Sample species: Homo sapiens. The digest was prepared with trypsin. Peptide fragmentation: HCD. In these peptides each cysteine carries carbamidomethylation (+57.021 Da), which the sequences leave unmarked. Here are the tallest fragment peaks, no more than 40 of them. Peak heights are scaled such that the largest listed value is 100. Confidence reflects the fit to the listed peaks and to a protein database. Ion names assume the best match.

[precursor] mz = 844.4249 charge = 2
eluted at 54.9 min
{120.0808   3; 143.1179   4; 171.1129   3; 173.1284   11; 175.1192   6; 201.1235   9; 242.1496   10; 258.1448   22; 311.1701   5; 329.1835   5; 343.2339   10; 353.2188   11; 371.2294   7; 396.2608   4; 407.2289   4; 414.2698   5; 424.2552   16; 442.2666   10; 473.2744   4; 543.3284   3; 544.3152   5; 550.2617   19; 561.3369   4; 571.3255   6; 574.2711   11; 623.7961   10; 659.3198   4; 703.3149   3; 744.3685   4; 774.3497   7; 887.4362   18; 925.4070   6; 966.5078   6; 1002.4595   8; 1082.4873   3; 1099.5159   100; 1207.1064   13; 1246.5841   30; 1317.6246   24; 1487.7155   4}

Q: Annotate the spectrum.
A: 175.1192 is y1, 574.2711 is y4, 703.3149 is y5, 774.3497 is y6, 887.4362 is y7, 1002.4595 is y8, 1099.5159 is y9, 550.2617 is y9++, 1246.5841 is y10, 623.7961 is y10++, 1317.6246 is y11, 659.3198 is y11++, 1487.7155 is y13, 744.3685 is y13++, 201.1235 is b2, 258.1448 is b3, 371.2294 is b4, 442.2666 is b5, 1082.4873 is y9-NH3, 353.2188 is b4-H2O, 424.2552 is b5-H2O, 571.3255 is b6-H2O, 173.1284 is a2, 343.2339 is a4, 414.2698 is a5, 143.1179 is int LG-CO, 171.1129 is int LG, 242.1496 is int GLA, 120.0808 is F immonium

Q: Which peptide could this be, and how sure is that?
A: SLGLAFPDLAEHFDR
Reliability: very high

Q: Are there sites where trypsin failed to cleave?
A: Zero.

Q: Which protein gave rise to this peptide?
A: Monocarboxylate transporter 11 (SLC16A11, Q8NCK7), residues 58 to 72.

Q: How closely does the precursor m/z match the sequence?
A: Compared with the calculated m/z (844.4256), the error amounts to -0.8 ppm.

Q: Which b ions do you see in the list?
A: b2, b3, b4 and b5.